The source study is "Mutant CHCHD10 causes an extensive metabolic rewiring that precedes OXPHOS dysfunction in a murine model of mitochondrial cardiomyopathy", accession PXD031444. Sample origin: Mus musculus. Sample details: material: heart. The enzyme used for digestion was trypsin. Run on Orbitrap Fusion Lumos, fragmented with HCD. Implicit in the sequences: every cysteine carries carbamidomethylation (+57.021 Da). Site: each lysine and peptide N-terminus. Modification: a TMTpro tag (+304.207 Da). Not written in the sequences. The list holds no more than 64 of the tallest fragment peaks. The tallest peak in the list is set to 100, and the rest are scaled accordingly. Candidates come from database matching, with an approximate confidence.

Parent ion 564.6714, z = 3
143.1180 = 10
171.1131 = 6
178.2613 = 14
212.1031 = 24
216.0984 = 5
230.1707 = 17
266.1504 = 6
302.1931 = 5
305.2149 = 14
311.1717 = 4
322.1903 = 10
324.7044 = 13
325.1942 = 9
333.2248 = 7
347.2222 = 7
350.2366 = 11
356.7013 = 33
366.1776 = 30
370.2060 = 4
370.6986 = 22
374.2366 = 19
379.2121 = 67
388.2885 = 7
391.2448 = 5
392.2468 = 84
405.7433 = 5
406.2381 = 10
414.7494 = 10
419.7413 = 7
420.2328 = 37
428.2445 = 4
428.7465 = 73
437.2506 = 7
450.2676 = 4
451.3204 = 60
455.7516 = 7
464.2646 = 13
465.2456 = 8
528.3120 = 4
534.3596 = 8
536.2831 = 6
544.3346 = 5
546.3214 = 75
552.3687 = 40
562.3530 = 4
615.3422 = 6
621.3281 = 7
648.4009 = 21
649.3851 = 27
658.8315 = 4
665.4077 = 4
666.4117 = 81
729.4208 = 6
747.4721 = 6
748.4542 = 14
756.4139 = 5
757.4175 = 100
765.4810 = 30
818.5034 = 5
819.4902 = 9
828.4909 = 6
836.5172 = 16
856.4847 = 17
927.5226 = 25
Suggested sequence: SPGPNVAVNTK
How sure: 99%
Other possibilities: none in contention
Modifications: only the fixed ones
Molecular formula: C62[13C]14H128N16[15N]4O22
Calculated mass: 1690.9863 Da
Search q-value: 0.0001
Ions assigned:
* 451.32 = y1 +K
* 552.37 = y2 +T
* 666.41 = y3 +N
* 765.48 = y4 +V
* 836.52 = y5 +A
* 392.25 = b1 +S
* 546.32 = b3 +PG
* 757.42 = b5 +PN
* 856.48 = b6 +V
* 927.52 = b7 +A
* 534.36 = y2-H2O
* 648.40 = y3-H2O
* 649.39 = y3-NH3
* 324.70 = y3-H2O 2+
* 325.19 = y3-NH3 2+
* 747.47 = y4-H2O
* 748.45 = y4-NH3
* 374.24 = y4-H2O 2+
* 818.50 = y5-H2O
* 819.49 = y5-NH3
* 528.31 = b3-H2O
* 729.42 = a5
* 828.49 = a6
* 143.12 = internal VA-CO
* 171.11 = internal VA
* 212.10 = internal PN
* 216.10 = internal NT
* 311.17 = internal PNV
* 366.18 = internal PGPN
* 465.25 = internal PGPNV
* 536.28 = internal PGPNVA
* 305.21 = tag ion